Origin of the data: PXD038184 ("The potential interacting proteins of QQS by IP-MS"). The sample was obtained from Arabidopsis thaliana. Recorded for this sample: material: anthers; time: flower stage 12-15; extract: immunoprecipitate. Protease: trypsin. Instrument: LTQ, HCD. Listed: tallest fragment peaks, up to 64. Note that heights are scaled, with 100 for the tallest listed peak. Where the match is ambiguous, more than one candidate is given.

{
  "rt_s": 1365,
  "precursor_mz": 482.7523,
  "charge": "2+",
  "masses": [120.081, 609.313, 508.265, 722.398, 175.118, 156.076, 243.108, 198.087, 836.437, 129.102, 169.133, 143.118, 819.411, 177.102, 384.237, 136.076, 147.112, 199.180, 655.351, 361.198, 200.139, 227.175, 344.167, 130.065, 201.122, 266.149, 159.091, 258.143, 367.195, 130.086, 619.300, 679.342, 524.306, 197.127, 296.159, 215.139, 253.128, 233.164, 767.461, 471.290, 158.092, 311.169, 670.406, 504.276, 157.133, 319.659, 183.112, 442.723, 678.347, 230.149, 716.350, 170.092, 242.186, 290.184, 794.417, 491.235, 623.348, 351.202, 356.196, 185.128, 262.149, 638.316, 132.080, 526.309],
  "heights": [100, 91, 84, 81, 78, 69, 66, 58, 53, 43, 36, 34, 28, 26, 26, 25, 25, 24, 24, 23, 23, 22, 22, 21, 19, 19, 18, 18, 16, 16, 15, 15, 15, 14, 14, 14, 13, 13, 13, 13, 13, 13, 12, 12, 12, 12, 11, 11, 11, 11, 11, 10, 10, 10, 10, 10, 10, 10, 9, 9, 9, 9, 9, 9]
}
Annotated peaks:
immonium F 120.081
y1-NH3 158.092
immonium W 159.091
y1 175.118
internal-LT-H2O 197.127
internal-LT 215.139
b2 243.108
y2-NH3 344.167
b3 356.196
y2 361.198
y3-NH3 491.235
y3 508.265
y4 609.313
y5 722.398
y6-NH3 819.411
y6 836.437
Proposed sequence: [Carbamidomethyl]-ANLTFWR
P(correct): 90%
Not ruled out: none close
Modified residues: carbamidomethylation on the N-terminus | Chemical formula: C45H65N13O11 | Theoretical neutral mass: 963.4927 Da | Precursor error: -2.7 ppm | Cleavages seen: 6 of 6 | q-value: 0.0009 | Precursor neutral mass: 963.490 Da